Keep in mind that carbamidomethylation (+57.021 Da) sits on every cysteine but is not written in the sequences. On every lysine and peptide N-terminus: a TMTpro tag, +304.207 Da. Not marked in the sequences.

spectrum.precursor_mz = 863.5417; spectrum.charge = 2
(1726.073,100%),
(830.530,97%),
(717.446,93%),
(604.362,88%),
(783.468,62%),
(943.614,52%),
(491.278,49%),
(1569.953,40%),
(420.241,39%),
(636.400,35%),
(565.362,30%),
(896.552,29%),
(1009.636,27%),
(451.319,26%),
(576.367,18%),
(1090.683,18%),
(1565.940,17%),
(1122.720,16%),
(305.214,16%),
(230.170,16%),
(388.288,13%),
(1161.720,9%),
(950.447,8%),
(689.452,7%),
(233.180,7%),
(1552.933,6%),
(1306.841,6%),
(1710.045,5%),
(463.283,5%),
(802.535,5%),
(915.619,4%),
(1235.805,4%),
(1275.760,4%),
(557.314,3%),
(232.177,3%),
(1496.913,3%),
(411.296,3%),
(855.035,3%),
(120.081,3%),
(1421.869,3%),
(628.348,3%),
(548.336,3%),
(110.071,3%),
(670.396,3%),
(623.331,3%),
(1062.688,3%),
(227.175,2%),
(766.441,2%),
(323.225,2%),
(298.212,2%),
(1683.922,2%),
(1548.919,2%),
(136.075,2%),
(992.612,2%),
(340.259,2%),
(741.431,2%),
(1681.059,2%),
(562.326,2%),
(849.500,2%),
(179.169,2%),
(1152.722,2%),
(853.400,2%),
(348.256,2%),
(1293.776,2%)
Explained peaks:
| m/z | ion |
|---|---|
| 120.081 | Imm-F |
| 227.175 | II internal |
| 298.212 | AII internal |
| 305.214 | cleaved tag |
| 340.259 | IIL internal |
| 411.296 | AIIL internal |
| 420.241 | b1 |
| 451.319 | y1 |
| 463.283 | a2 |
| 491.278 | b2 |
| 548.336 | y2-NH3 |
| 565.362 | y2 |
| 576.367 | a3 |
| 604.362 | b3 |
| 636.400 | y3 |
| 689.452 | a4 |
| 717.446 | b4 |
| 766.441 | y4-NH3 |
| 783.468 | y4 |
| 802.535 | a5 |
| 830.530 | b5 |
| 855.035 | precursor-NH3^2+ |
| 896.552 | y5 |
| 915.619 | a6 |
| 943.614 | b6 |
| 992.612 | y6-NH3 |
| 1009.636 | y6 |
| 1062.688 | a7 |
| 1090.683 | b7 |
| 1122.720 | y7 |
| 1161.720 | b8 |
| 1235.805 | y8 |
| 1275.760 | b9 |
| 1306.841 | y9 |
| 1726.073 | precursor |
Proposed peptide: DAIILIFANK - high, 90%; alternatively DALLLIFANK - very low, 10%
PTMs: only the fixed ones | Formula: C69[13C]14H138N14[15N]4O20 | Monoisotopic mass: 1725.0686 Da | Matched intensity: 84% | Cleavages seen: 9 of 9 | Order taken from the database: none

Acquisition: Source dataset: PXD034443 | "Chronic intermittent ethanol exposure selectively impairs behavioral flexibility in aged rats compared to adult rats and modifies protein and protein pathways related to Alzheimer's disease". Material from Rattus norvegicus was analysed. Conditions of this sample: material: hippocampus; time: young adult (8 weeks old at start); tmt mix: ethanol gavage and water gavage rats; fraction: 21. Protease used: trypsin. Run on Q Exactive HF.